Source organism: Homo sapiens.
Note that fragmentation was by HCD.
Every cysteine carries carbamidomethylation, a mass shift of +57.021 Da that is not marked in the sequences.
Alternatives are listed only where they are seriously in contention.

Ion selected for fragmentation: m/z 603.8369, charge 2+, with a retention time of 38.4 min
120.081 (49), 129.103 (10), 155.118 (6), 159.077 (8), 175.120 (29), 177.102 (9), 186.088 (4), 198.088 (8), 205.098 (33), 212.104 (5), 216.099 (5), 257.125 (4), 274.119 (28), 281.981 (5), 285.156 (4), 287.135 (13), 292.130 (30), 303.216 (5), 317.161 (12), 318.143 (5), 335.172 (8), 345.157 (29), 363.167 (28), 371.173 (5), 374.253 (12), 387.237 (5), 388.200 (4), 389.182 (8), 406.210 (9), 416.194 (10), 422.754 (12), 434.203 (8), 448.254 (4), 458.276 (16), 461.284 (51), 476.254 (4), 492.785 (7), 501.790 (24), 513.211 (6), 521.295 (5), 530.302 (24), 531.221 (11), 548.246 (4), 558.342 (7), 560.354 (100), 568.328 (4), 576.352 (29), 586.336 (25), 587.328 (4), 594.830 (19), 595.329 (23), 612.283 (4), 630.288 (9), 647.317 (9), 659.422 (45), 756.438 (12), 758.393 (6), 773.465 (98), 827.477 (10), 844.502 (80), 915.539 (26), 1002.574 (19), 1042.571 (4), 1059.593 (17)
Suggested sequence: FGSAANVVSAKR (confidence 0.99)
Modifications: none
Calculated monoisotopic mass: 1205.6517 Da
Cleavages seen: 11 of 11
Observed mass: 1205.659 Da
Peak assignments:
- 175.120: y_1+
- 303.216: y_2+
- 374.253: y_3+
- 461.284: y_4+
- 560.354: y_5+
- 659.422: y_6+
- 773.465: y_7+
- 387.237: y_7++
- 844.502: y_8+
- 422.754: y_8++
- 915.539: y_9+
- 458.276: y_9++
- 1002.574: y_10+
- 501.790: y_10++
- 1059.593: y_11+
- 530.302: y_11++
- 205.098: b_2+
- 292.130: b_3+
- 363.167: b_4+
- 434.203: b_5+
- 548.246: b_6+
- 647.317: b_7+
- 756.438: y_7-NH3+
- 827.477: y_8-NH3+
- 492.785: y_10-H2O++
- 1042.571: y_11-NH3+
- 521.295: y_11-H2O++
- 274.119: b_3-H2O+
- 345.157: b_4-H2O+
- 416.194: b_5-H2O+
- 531.221: b_6-NH3+
- 630.288: b_7-NH3+
- 177.102: a_2+
- 335.172: a_4+
- 406.210: a_5+
- 594.830: precursor-H2O++
- 159.077: int SA
- 186.088: int AN
- 198.088: int GSA-H2O
- 216.099: int GSA
- 257.125: int AAN
- 285.156: int ANV
- 287.135: int GSAA
- 120.081: imm. F
- 595.329: precursor-H2O++ iso1